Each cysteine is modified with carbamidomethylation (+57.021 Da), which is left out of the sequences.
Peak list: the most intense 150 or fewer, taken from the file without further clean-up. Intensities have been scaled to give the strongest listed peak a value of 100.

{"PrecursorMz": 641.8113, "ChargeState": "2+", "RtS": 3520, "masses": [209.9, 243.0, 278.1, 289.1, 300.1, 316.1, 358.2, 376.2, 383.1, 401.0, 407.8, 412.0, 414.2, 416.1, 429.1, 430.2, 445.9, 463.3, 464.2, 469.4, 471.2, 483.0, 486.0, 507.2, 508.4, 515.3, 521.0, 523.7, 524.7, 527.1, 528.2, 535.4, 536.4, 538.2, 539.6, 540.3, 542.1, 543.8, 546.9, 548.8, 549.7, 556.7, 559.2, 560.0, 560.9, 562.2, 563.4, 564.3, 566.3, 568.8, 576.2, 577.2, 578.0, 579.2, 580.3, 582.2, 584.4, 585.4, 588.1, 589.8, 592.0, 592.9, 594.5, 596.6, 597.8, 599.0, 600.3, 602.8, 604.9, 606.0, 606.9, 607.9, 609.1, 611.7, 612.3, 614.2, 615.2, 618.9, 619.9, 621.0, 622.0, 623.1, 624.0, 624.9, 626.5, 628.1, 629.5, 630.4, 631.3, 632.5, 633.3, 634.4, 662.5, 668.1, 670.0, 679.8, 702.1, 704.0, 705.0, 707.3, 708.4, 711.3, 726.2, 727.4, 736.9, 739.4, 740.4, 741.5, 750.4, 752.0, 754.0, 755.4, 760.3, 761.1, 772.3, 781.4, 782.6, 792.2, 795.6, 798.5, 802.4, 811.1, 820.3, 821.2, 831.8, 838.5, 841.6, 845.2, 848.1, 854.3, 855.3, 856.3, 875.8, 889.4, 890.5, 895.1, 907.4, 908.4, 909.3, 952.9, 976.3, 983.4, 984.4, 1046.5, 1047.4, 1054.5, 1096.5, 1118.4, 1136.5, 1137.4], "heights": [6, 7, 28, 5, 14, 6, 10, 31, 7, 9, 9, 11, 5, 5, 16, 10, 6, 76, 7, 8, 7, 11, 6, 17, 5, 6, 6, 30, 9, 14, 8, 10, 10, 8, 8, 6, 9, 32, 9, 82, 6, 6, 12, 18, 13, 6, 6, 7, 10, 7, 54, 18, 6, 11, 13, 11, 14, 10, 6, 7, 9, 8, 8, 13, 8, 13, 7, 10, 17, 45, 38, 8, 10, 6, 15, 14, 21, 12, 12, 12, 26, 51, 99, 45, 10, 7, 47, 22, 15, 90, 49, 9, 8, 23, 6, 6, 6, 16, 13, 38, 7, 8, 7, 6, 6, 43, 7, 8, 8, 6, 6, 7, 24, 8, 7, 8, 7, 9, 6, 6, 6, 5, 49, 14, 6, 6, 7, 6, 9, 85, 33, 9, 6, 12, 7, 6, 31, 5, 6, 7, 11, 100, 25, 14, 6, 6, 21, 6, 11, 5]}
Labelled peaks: y3 (289.1), b3 (300.1), y4-H2O (358.2), y4 (376.2), b4 (429.1), y5 (463.3), y5+i (464.2), y10²⁺ (548.8), y6 (576.2), y6+i (577.2), p-H2O²⁺ (632.5), b6 (707.3), b6+i (708.4), y7 (739.4), y7+i (740.4), b7-H2O (802.4), b7 (820.3), b7+i (821.2), y8 (854.3), y8+i (855.3), b8-H2O (889.4), b8-H2O+i (890.5), b8 (907.4), b8+i (908.4), b9-H2O (976.3), y9 (983.4), y9+i (984.4), y10 (1096.5), b11-H2O (1118.4), b11 (1136.5), b11+i (1137.4)
Peptide call: ADIEDYLSSAAK, 99%
Modified residues: none
Formula: C55H87N13O22
Calculated monoisotopic mass: 1281.6089 Da
Precursor mass error: -0.6 ppm
Bond coverage: 9 of 11
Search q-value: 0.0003
Precursor neutral mass: 1281.608 Da
Order taken from the database: A1-D2

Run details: Protein cleavage by trypsin. Fragmentation by CID. The fragment scans are low resolution (about ±0.5 m/z).